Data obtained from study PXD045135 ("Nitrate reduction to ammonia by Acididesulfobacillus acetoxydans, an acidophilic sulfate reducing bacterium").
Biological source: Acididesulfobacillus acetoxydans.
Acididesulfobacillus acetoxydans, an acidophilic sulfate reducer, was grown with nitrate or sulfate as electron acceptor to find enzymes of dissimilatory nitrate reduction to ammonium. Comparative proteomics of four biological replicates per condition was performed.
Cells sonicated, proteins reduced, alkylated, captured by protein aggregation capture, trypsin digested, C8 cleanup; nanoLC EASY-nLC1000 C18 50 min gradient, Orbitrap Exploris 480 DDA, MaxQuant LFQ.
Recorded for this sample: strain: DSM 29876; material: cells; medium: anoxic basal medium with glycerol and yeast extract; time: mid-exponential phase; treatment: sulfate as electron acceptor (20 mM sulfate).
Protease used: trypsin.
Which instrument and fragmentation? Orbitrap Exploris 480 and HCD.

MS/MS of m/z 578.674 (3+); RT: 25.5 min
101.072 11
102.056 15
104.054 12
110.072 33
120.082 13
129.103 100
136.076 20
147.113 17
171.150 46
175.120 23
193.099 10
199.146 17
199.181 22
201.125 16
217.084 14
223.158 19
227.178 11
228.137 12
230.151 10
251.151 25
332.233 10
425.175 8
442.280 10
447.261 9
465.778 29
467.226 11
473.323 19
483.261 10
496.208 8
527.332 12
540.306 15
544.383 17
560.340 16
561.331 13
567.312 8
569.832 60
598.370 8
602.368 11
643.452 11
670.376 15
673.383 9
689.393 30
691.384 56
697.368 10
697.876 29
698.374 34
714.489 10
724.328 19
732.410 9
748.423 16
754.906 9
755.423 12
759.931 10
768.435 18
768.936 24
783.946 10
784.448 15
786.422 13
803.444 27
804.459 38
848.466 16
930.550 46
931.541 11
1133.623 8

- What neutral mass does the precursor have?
  The neutral mass is 1733.000 Da, from (m/z − 1.00728) × 3.

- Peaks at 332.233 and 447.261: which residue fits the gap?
  Gap of 115.028 observed, consistent with residue mass 115.027 for aspartate (D).

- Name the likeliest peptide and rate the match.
  VVTKFINQIMLDGKK
Estimated confidence: 99%

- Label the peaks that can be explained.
  129.103,y1-H2O+
691.384,y6+
930.550,b8+
171.150,a2+
804.459,y7+
465.778,b8++
768.936,y13++ M+1
768.435,y13++
147.113,y1+
199.146,b2+
560.340,y5+
120.082,imm F
104.054,imm M
101.072,imm Q
759.931,y13-NH3++
332.233,y3+
673.383,y6-H2O+
447.261,y4+
Likely interfering peptide: HLTDEGAKLIVTDINSEAVKR/4 at m/z 578.07, with y1+ 175.120, b2+ 251.151, b4+ 467.226, y4+ 473.323, y5+ 602.368, y6+ 689.393, b7+ 724.328, y7+ 803.444